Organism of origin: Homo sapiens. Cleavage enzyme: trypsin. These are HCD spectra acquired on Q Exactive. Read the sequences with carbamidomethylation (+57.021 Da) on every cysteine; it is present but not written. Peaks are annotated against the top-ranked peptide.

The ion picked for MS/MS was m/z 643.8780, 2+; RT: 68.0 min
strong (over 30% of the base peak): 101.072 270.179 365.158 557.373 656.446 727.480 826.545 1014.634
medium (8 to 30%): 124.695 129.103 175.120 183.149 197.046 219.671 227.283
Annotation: 101.07 is immonium Q, 175.12 is y1, 270.18 is VAV internal, 557.37 is y5, 656.45 is y6, 727.48 is y7, 826.55 is y8, 1014.63 is y10
Interpretation: GSQSTVAVVVLAR
Reliability: near certain
Modified residues: none | Error: +4.7 ppm | Share of listed intensity explained: 66% | Cleavages seen: 6 of 12 | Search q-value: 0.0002 | Source protein: Leucine-rich repeat and WD repeat-containing protein 1 (LRWD1, Q9UFC0) | Organism: Homo sapiens | Neutral mass: 1285.741 Da | Order not shown by the fragments: G1-Q3, S4-T5, V9-A12